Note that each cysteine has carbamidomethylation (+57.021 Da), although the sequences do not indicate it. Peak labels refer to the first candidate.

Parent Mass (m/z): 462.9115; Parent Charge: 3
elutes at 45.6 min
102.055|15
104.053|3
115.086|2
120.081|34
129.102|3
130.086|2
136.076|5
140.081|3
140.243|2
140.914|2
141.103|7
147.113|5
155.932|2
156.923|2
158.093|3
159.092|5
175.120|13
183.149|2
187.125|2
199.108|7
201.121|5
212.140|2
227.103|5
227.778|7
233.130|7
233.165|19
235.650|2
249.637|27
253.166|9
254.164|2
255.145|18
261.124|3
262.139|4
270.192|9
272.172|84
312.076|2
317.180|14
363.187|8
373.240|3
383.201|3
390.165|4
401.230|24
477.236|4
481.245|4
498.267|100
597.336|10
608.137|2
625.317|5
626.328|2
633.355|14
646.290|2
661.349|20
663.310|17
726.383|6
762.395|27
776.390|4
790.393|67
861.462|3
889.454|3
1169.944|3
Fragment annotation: {"y1+": 175.120, "y2+": 272.172, "y4+": 498.267, "y4++": 249.637, "y5+": 597.336, "y6+": 726.383, "b2+": 270.192, "b3+": 401.230, "b3++": 201.121, "b5+": 661.349, "b6+": 790.393, "b7+": 889.454, "y1-NH3+": 158.093, "y2-NH3+": 255.145, "y3-H2O+": 383.201, "y4-NH3+": 481.245, "b2-NH3+": 253.166, "a3+": 373.240, "a5+": 633.355, "a6+": 762.395, "a7+": 861.462, "int(PE-CO)": 199.108, "int(PE)": 227.103, "int(PY-CO)": 233.130, "int(PY)": 261.124, "int(PYE)": 390.165, "imm E": 102.055, "imm M": 104.053, "imm Y": 136.076}
Leading candidate: LRMPYEVPEPR (99%)
Modified residues: none | Elemental formula: C62H99N17O17S | Calculated monoisotopic mass: 1385.7126 Da | Mass error: +0.1 ppm | Share of listed intensity explained: 74% | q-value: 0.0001 | From protein: Titin (Ttn, A2ASS6) | Taxon: Mus musculus | Observed mass: 1385.713 Da | Residues the ladder does not order: L1-R2, P4-Y5, P8-E9

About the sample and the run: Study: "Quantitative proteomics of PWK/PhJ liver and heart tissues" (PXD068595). The sample under study is from Mus musculus. Study of the PWK/PhJ mouse as a model of diet-induced steatohepatitis with cardiac dysfunction. Male and female mice housed at thermoneutral or room temperature were fed chow or Western diet, and liver and heart tissues were profiled by label-free proteomics. Sample conditions: strain: PWK/PhJ; material: heart. Enzyme: trypsin. Fragmentation by HCD; spectra measured on Orbitrap Exploris 480.